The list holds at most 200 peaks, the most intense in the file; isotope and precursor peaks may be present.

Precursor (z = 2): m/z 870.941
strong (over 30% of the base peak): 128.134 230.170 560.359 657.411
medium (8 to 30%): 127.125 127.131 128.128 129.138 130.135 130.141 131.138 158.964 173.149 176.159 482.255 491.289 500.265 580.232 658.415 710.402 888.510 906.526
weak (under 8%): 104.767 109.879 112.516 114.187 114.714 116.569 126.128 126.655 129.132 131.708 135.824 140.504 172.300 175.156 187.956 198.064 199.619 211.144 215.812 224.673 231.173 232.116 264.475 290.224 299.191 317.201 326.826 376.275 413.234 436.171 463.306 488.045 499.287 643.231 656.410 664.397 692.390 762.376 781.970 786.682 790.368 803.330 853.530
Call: (+229.16)-S(+79.97)NS(+79.97)PLPVPPSK(+229.16)
Certainty: firm, 99%
Modifications: a TMT 6/10/11-plex tag on the N-terminus, phosphorylation on S1, phosphorylation on S3 and a TMT 6/10/11-plex tag on K11
Explained intensity: 67%
Bonds covered: 5 of 10
Species: Homo sapiens
Neutral mass: 1739.867 Da
Residues the ladder does not order: S1-L5, P6-V7
What each peak is: 126.128 -> tag reporter | 127.125 -> tag reporter | 127.131 -> tag reporter | 128.128 -> tag reporter | 128.134 -> tag reporter | 129.132 -> tag reporter | 129.138 -> tag reporter | 130.135 -> tag reporter | 130.141 -> tag reporter | 131.138 -> tag reporter | 211.144 -> internal-PL | 230.170 -> intact tag | 231.173 -> intact tag iso1 | 376.275 -> y1 | 413.234 -> b2-98 | 463.306 -> y2 | 560.359 -> y3 | 580.232 -> b3-98 | 657.411 -> y4 | 658.415 -> y4 iso1 | 790.368 -> b5-98 | 853.530 -> y6

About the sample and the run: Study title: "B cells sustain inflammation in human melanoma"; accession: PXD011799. The origin of the sample is Homo sapiens. Experimental condition: material: EBV-immortalized B cells (peripheral blood and tumor-associated); extract: TiO2 phosphopeptide enrichment; fraction: 9. Enzymatic digestion was performed using trypsin. How were the spectra acquired? On Orbitrap Fusion Lumos, using HCD.